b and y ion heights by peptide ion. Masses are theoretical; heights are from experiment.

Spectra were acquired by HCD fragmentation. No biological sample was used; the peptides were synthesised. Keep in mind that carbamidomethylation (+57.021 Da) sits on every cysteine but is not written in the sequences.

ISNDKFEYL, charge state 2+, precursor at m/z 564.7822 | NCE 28
132.102 42 y1
201.123 32 b2
295.165 44 y2
417.703 5 b7^2
430.193 4 b4
558.288 4 b5
699.371 9 y5
705.357 10 b6
814.398 14 y6
834.399 68 b7
928.441 52 y7
997.463 43 b8
1015.473 100 y8

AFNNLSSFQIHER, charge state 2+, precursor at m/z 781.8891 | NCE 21
175.119 10 y1
219.113 6 b2
304.162 14 y2
333.156 5 b3
441.220 39 y3
447.199 18 b4
554.305 19 y4
558.793 2 y9^2
560.283 35 b5
615.815 12 y10^2
647.315 6 b6
672.836 54 y11^2
682.363 14 y5
734.347 3 b7
746.371 8 y12^2
829.432 17 y6
881.415 3 b8
916.464 31 y7
1003.496 100 y8
1009.474 6 b9
1116.580 19 y9
1122.558 11 b10
1230.623 10 y10
1259.617 10 b11
1344.666 6 y11
1388.659 5 b12

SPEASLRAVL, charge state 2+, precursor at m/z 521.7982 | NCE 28
132.102 14 y1
185.092 41 b2
231.170 5 y2
314.135 34 b3
371.198 7 b7^2
385.172 15 b4
406.717 31 b8^2
429.756 1 y8^2
456.251 30 b9^2
458.309 10 y4
472.204 4 b5
478.282 100 y9^2
571.393 17 y5
658.425 69 y6
729.462 85 y7
741.389 5 b7
812.426 21 b8
858.504 77 y8
911.495 17 b9
955.557 4 y9

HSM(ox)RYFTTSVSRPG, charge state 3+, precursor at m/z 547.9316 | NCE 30
173.092 24 y2
225.098 23 b2
264.621 8 b4^2
329.193 15 y3
346.153 8 b5^2
352.190 5 y7^2
416.225 26 y4
419.687 21 b6^2
470.211 19 b7^2
515.294 23 y5
520.735 11 b8^2
564.251 5 b9^2
602.326 53 y6
613.785 5 b10^2
703.373 42 y7
709.348 32 y12^2
735.351 6 b12^2
752.864 100 y13^2
804.421 24 y8
1114.553 3 y10

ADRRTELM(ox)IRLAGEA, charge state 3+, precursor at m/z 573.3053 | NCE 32
187.071 64 b2
219.098 14 y2
250.140 36 b4^2
276.119 14 y3
300.664 14 b5^2
343.172 21 b3
365.186 100 b6^2
421.728 21 b7^2
495.245 29 b8^2
600.321 14 b5
616.341 21 y6
688.372 21 y12^2
729.425 36 y7
876.461 14 y8
989.545 14 y9

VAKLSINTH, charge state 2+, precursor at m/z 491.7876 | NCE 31
156.077 59 y1
171.113 22 b2
257.124 23 y2
299.208 18 b3
371.167 21 y3
406.735 100 y7^2
412.292 35 b4
442.253 53 y8^2
484.251 22 y4
499.324 5 b5
571.283 85 y5
684.367 99 y6
812.462 23 y7
883.500 16 y8

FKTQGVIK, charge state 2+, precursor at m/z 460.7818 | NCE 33
147.113 38 y1
260.197 22 y2
276.171 16 b2
359.265 3 y3
377.218 3 b3
387.248 19 y7^2
416.287 18 y4
505.277 2 b4
544.345 10 y5
562.298 2 b5
645.393 100 y6
661.367 8 b6
773.488 15 y7

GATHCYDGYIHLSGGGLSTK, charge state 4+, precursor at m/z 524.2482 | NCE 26
129.066 15 b2
147.113 10 y1
230.114 2 b3
248.160 8 y2
253.153 1 y5^2
281.663 1 y6^2
310.174 1 y7^2
335.193 21 y3
345.637 1 b6^2
403.150 13 b7^2
411.559 2 y12^3
430.566 2 y13^3
431.661 1 b8^2
478.762 37 y10^2
505.298 5 y5
527.203 4 b5
535.304 33 y11^2
562.320 2 y6
616.835 13 y12^2
619.341 16 y7
622.293 16 y17^3
638.264 7 b11^2
645.346 96 y13^2
649.960 36 b19^3
655.976 100 y18^3
679.655 4 y19^3
690.266 6 b6
702.859 47 y14^2
706.373 40 y8
784.391 4 y15^2
795.344 2 b15^2
805.293 5 b7
819.457 24 y9
823.854 7 b16^2
864.406 18 y16^2
956.516 12 y10

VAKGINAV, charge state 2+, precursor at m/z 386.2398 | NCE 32
118.086 100 y1
171.113 26 b2
189.123 34 y2
292.182 3 b6^2
299.208 21 b3
303.166 4 y3
469.313 17 b5
583.356 30 b6
601.367 27 y6
654.393 25 b7
672.404 29 y7